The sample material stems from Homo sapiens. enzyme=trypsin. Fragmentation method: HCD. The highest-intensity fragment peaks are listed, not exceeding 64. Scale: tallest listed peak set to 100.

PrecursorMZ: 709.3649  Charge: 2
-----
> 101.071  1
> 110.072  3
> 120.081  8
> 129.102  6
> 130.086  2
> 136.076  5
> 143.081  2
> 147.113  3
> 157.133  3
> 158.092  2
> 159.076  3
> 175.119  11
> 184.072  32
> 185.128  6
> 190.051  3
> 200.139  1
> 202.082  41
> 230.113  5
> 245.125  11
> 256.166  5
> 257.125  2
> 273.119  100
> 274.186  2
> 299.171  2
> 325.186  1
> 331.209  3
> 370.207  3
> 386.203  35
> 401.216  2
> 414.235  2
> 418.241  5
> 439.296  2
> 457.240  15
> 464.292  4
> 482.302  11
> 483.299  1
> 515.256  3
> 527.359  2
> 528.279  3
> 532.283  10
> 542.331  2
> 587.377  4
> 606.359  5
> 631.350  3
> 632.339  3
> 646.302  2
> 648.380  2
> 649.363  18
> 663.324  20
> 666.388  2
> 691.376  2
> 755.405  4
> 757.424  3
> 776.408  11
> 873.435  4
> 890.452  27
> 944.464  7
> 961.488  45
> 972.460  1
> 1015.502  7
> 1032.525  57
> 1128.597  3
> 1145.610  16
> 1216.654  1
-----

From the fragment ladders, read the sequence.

In neutral form, the 2+ precursor at m/z 709.3649 has a mass of 1416.715 Da.

y series, reading in from the C-terminus, initial value water plus a proton (19.018):
y1 175.119: +156.101 = R
y2 274.186: +99.067 = V
y3 331.209: +57.023 = G
y4 418.241: +87.032 = S
y5 532.283: +114.042 = N
y6 663.324: +131.041 = M
y7 776.408: +113.084 = L/I
y8 890.452: +114.044 = N
y9 961.488: +71.036 = A
y10 1032.525: +71.037 = A
y11 1145.610: +113.085 = L/I
y12 1216.654: +71.044 = A
MH+ - last y ion: 201.07 = a gap (could be N + S, in either order)

b ladder as read from the N-terminus, with a proton (1.007) as the base:
b2 202.082: +201.075 = a gap (could be N + S, in either order)
b3 273.119: +71.037 = A
b4 386.203: +113.084 = L/I
b5 457.240: +71.037 = A
b6 528.279: +71.039 = A
b8 755.405: +227.126 = a gap (could be A + R, or L/I + N, or Q + V, in either order)

These singly charged ions give only part of the sequence: <gap 201.075>ALAANLMNSGVR. Mass does not tell L from I, so L stands for either.

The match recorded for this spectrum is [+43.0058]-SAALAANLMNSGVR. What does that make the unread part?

Gap 201.075 -> [+43.0058]-SA (201.075)
The whole peptide comes to 1416.714 Da, against 1416.715 measured.

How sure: 99%
Peak labels:
  175.12 y1 +R
  274.19 y2 +V
  331.21 y3 +G
  418.24 y4 +S
  532.28 y5 +N
  663.32 y6 +M
  776.41 y7 +L
  890.45 y8 +N
  961.49 y9 +A
  1032.53 y10 +A
  1145.61 y11 +L
  1216.65 y12 +A
  202.08 b2 +[+43.0058]-SA
  273.12 b3 +A
  386.20 b4 +L
  457.24 b5 +A
  528.28 b6 +A
  755.41 b8 +NL
  158.09 y1-NH3
  401.22 y4-NH3
  515.26 y5-NH3
  646.30 y6-NH3
  944.46 y9-NH3
  1015.50 y10-NH3
  184.07 b2-H2O
  245.13 a3
  143.08 int AA
  157.13 int AL-CO
  185.13 int AL
  256.17 int AAL
  257.13 int AAN
  299.17 int ANL
  370.21 int LAAN